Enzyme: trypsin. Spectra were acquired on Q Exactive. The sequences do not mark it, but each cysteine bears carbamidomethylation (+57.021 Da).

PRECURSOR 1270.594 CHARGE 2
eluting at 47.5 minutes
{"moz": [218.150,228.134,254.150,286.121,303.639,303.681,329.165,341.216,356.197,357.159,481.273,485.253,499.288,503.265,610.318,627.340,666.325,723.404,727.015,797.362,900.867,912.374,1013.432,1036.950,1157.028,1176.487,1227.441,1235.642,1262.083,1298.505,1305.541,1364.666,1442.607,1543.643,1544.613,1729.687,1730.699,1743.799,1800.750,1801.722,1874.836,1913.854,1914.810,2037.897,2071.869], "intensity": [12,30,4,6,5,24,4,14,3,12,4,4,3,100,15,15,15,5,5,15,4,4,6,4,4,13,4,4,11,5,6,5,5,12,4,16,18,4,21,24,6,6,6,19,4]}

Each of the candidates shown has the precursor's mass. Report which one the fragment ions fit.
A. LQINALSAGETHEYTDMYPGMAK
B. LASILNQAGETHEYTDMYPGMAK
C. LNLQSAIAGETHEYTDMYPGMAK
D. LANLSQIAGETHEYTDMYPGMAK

C - LNLQSAIAGETHEYTDMYPGMAK.

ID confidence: secure
Peak identities:
mz,ion
218.150,y2+
228.134,b2+
286.121,internal PGM
341.216,b3+
503.265,y5+
610.318,b6-NH3+
627.340,b6+
666.325,y6+
723.404,b7-NH3+
797.362,y7+
900.867,y16++
912.374,y8+
1013.432,y9+
1157.028,y21++
1176.487,y10+
1235.642,b12+
1262.083,prec-NH3++
1305.541,y11+
1364.666,b13+
1442.607,y12+
1543.643,y13+
1729.687,y15+
1730.699,y15+ iso1
1743.799,b16+
1800.750,y16+
1874.836,b17+
1913.854,y17+
2037.897,b18+
2071.869,y19+